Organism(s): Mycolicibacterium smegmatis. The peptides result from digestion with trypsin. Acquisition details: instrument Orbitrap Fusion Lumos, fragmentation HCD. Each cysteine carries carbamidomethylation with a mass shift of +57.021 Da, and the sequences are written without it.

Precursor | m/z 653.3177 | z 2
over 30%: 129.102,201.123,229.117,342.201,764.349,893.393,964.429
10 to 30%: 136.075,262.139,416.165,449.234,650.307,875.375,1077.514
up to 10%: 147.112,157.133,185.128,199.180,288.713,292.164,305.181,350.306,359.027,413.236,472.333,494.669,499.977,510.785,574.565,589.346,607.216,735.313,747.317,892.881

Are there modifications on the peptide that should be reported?
Negative.

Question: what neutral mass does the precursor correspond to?
Evaluating 2 × (m/z − 1.00728) gives 1304.621 Da.

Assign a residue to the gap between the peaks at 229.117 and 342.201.
The difference is 113.084, which corresponds to leucine or isoleucine (L/I), residue mass 113.084.

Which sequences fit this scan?
DLLAENSNGSTGK (secure, 99%)

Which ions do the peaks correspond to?
129.102 y1-H2O | 147.112 y1 | 157.133 int(LA-CO) | 185.128 int(LA) | 201.123 a2 | 229.117 b2 | 305.181 y3 | 342.201 b3 | 413.236 b4 | 449.234 y5 | 650.307 y7 | 747.317 y8-NH3 | 764.349 y8 | 875.375 y9-H2O | 893.393 y9 | 964.429 y10 | 1077.514 y11

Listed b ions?
b2, b3 and b4.

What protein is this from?
Large-conductance mechanosensitive channel (mscL, I7G7T0), residues 121 to 133.

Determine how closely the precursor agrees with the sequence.
Referenced to the computed m/z of 653.3177, the error is 0.0 ppm.